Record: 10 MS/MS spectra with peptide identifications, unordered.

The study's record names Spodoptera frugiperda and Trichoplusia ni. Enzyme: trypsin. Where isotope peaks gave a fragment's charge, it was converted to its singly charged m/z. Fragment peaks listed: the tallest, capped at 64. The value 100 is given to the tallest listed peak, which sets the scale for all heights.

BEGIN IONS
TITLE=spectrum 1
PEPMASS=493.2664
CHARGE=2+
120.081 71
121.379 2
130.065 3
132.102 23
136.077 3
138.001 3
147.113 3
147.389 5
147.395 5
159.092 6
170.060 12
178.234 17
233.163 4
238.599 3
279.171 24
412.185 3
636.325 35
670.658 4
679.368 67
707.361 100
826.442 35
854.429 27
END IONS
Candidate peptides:
1. RAFGFGAFL - 0.90
Calculated monoisotopic mass: 984.5181 Da; Precursor mass error: +0.1 ppm; Explained intensity: 84%; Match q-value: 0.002; Order taken from the database: R1-G6
Annotated peaks:
b7: 707.361
immonium F: 120.081
a7: 679.368
b6: 636.325
a8: 826.442
b8: 854.429
y2: 279.171
y1: 132.102

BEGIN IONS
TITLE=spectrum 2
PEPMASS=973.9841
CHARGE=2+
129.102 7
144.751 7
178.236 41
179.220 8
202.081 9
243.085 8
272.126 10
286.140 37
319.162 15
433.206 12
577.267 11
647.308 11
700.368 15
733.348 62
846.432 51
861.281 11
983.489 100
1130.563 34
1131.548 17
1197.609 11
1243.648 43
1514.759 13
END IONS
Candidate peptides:
1. VADFDGVLFHISNVNGDK - 0.99
Calculated monoisotopic mass: 1945.9534 Da; Precursor mass error: +0.1 ppm; Explained intensity: 77%; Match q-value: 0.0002; Order taken from the database: V1-D3, G6-V7, S12-V14, G16-K18
Annotated peaks:
y9: 983.489
y7: 733.348
y8: 846.432
y11: 1243.648
b3: 286.140
y10: 1130.563
y3: 319.162
y13++: 700.368
b14: 1514.759
b4: 433.206
internal DGV: 272.126
internal SN: 202.081
y1-H2O: 129.102

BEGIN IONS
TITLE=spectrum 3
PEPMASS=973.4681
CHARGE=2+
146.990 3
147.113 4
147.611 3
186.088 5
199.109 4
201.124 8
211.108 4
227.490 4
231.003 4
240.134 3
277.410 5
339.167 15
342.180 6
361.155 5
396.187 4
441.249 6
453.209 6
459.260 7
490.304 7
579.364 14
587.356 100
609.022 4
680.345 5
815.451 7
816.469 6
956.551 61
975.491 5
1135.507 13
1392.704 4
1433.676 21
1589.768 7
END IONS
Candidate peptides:
1. EVQGVNAIC[+57.0215]C[+57.0215]PMPPFVK - 0.99
Calculated monoisotopic mass: 1944.9260 Da; Precursor mass error: -2.2 ppm; Explained intensity: 62%; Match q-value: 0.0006; Source protein: Exosome complex component 10 homolog (LOC113502926, A0A7E5WIJ7); Residues: 496-512; Organism: Trichoplusia ni; Order taken from the database: E1-Q3, G4-V5, N6-I8, P11-M12, P14-V16
Annotated peaks:
y5: 587.356
y12: 1433.676
b3-H2O: 339.167
y9: 1135.507
a2: 201.124
y4: 490.304
y7: 815.451
y14: 1589.768
internal PPFV: 441.249
internal PPF: 342.180
y8: 975.491
b7-H2O: 680.345
internal QG: 186.088
b4-H2O: 396.187
b2-H2O: 211.108
y1: 147.113

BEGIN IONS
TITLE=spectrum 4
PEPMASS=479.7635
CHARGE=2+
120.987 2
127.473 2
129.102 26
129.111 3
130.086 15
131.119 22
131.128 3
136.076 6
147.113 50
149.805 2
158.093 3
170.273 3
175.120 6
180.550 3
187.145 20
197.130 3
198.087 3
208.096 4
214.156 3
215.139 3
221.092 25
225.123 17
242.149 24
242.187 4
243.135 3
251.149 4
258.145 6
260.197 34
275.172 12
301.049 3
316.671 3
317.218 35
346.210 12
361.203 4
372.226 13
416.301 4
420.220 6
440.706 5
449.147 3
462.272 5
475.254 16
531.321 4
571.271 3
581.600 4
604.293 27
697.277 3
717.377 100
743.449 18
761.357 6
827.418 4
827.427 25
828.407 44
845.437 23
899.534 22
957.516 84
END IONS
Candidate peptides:
1. IQLEEAQK - 0.99
Calculated monoisotopic mass: 957.5131 Da; Precursor mass error: -0.7 ppm; Explained intensity: 52%; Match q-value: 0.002; Source protein: Huntington interacting protein related 1 isoform X1 (LOC113501983, A0A7E5WEL9); Residues: 1153-1160; Organism: Trichoplusia ni; Order taken from the database: none
Annotated peaks:
y6: 717.377
y1: 147.113
y7-NH3: 828.407
y5: 604.293
y1-H2O: 129.102
y7-H2O: 827.427
b2: 242.149
y7: 845.437
b2-NH3: 225.123
y4: 475.254
y1-NH3: 130.086
y3: 346.210
y2: 275.172
y2-NH3: 258.145
internal LE-CO: 215.139
internal LE: 243.135
a2: 214.156

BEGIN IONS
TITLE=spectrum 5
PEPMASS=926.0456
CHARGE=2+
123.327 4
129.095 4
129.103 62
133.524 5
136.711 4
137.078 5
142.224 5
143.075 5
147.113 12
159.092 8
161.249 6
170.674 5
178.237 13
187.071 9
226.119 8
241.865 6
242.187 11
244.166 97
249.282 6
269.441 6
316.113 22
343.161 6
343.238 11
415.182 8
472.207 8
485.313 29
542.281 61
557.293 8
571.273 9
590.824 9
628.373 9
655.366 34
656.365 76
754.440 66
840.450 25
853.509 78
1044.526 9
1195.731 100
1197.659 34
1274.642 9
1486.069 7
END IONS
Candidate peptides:
1. IKGEEVPITTEIVVVPK - 0.90
Calculated monoisotopic mass: 1850.0765 Da; Precursor mass error: +0.1 ppm; Explained intensity: 56%; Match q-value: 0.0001; Source protein: DNA-directed RNA polymerase subunit beta (LOC113494851, A0A7E5VLE3); Residues: 586-602; Organism: Trichoplusia ni; Order taken from the database: I1-K2, G3-E5, P7-V14
Annotated peaks:
y11: 1195.731
y2: 244.166
b6: 656.365
y1-H2O: 129.103
internal PITTE: 542.281
internal PITTEI: 655.366
internal GEE: 316.113
y1: 147.113
b2: 242.187
y3: 343.238
internal GEEV: 415.182
b5: 557.293

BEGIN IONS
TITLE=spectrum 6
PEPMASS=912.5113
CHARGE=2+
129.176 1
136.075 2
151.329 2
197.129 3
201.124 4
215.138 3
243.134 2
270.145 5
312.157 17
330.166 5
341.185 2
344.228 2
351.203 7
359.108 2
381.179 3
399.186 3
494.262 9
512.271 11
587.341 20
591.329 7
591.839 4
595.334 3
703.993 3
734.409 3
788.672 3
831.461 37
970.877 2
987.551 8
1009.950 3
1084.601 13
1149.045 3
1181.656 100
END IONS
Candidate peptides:
1. EISLSLPPGVPFPLETK - 0.99
Calculated monoisotopic mass: 1823.0081 Da; Precursor mass error: -0.0 ppm; Explained intensity: 82%; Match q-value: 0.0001; Source protein: INO80 complex subunit B (LOC113505931, A0A7E5WUU3); Residues: 254-270; Organism: Trichoplusia ni; Order taken from the database: E1-I2, L4-L6, G9-V10, P13-K17
Annotated peaks:
y11: 1181.656
y7: 831.461
y5: 587.341
b3-H2O: 312.157
y10: 1084.601
b5-H2O: 512.271
y9: 987.551
y11++: 591.329
internal PPGV: 351.203
b3: 330.166
internal IS: 201.124
a2: 215.138
internal VP: 197.129
y6: 734.409
b2: 243.134

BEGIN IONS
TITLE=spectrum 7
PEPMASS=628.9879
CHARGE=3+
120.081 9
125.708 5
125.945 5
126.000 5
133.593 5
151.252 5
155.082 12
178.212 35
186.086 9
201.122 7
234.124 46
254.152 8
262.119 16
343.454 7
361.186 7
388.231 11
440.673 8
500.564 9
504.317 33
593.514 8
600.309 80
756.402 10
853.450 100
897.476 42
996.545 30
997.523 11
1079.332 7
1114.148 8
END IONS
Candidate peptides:
1. GQSEVFVDGLPGVPDNVR - 0.90
Calculated monoisotopic mass: 1883.9377 Da; Precursor mass error: +2.2 ppm; Explained intensity: 43%; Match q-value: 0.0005; Order taken from the database: G1-Q2, S3-L10, G12-V13, P14-D15, N16-R18
Annotated peaks:
y8: 853.450
y5: 600.309
internal PG: 155.082
y3: 388.231
y7: 756.402
immonium F: 120.081
b2: 186.086

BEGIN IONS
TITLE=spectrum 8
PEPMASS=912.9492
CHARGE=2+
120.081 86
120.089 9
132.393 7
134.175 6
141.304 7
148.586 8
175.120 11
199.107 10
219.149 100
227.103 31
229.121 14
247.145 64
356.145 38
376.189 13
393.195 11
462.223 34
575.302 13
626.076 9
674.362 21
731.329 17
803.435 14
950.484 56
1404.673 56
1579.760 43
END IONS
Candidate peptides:
1. FVSSPEEVFEVIEEGK - 0.90
Calculated monoisotopic mass: 1823.8829 Da; Precursor mass error: +0.5 ppm; Explained intensity: 80%; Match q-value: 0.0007; Order taken from the database: F1-V2, P5-V8, F9-E10, E13-K16
Annotated peaks:
a2: 219.149
immonium F: 120.081
b2: 247.145
y12: 1404.673
y8: 950.484
internal PEE: 356.145
y4: 462.223
internal PE: 227.103
y6: 674.362
internal PEEVFE: 731.329
internal EVF: 376.189
y5: 575.302
internal PE-CO: 199.107

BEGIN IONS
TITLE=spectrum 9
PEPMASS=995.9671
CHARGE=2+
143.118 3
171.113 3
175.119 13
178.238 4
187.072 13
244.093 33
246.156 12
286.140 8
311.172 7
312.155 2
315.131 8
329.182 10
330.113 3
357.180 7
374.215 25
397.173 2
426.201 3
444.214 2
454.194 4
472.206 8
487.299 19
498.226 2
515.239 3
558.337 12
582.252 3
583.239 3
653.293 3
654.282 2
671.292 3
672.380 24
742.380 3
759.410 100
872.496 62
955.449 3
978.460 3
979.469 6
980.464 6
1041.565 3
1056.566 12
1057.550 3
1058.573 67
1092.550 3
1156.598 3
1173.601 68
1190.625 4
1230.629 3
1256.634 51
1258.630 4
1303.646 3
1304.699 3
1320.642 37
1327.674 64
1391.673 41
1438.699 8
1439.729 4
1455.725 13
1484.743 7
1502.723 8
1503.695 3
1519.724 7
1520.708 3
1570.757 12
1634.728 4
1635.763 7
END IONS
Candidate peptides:
1. GEGLDQAM[+15.9949]DWLSNALQAR - 0.99
Calculated monoisotopic mass: 1989.9214 Da; Precursor mass error: -0.9 ppm; Explained intensity: 83%; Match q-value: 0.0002; Source protein: ADP-ribosylation factor-like protein 1 (LOC118263374, A0A9R0CW47); Residues: 162-179; Organism: Spodoptera frugiperda; Order taken from the database: G1-E2
Annotated peaks:
y7: 759.410
y10: 1173.601
y9: 1058.573
y12-CH4SO: 1327.674
y8: 872.496
y11-CH4SO: 1256.634
y12: 1391.673
y11: 1320.642
b3: 244.093
y3: 374.215
y6: 672.380
y4: 487.299
y1: 175.119
b2: 187.072
y14-CH4SO: 1570.757
y5: 558.337
y2: 246.156
a4: 329.182
internal DQA: 315.131
internal GLD: 286.140
b5: 472.206
y13: 1519.724
b4: 357.180
b5-H2O: 454.194
b7-H2O: 653.293
b6-NH3: 583.239
internal GL: 171.113
y7-NH3: 742.380
internal GL-CO: 143.118
b6-H2O: 582.252

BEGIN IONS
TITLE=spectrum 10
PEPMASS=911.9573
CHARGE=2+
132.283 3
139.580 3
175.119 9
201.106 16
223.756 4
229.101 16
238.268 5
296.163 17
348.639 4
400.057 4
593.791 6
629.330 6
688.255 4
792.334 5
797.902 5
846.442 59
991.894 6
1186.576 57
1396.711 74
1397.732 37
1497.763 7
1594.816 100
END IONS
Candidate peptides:
1. MPPTPLPESMLPELDR - 0.90
Calculated monoisotopic mass: 1821.9005 Da; Precursor mass error: -0.2 ppm; Explained intensity: 83%; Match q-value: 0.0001; Source protein: N-acetylglucosamine-6-sulfatase-like (LOC113494214, A0A7E5VIW5); Residues: 241-256; Organism: Trichoplusia ni; Order taken from the database: P5-L6, P7-L11, P12-D15
Annotated peaks:
y14: 1594.816
y12: 1396.711
y15++: 846.442
y10: 1186.576
internal PPT: 296.163
b2: 229.101
a2: 201.106
y1: 175.119
y13: 1497.763
y5: 629.330
y10++: 593.791
y14++: 797.902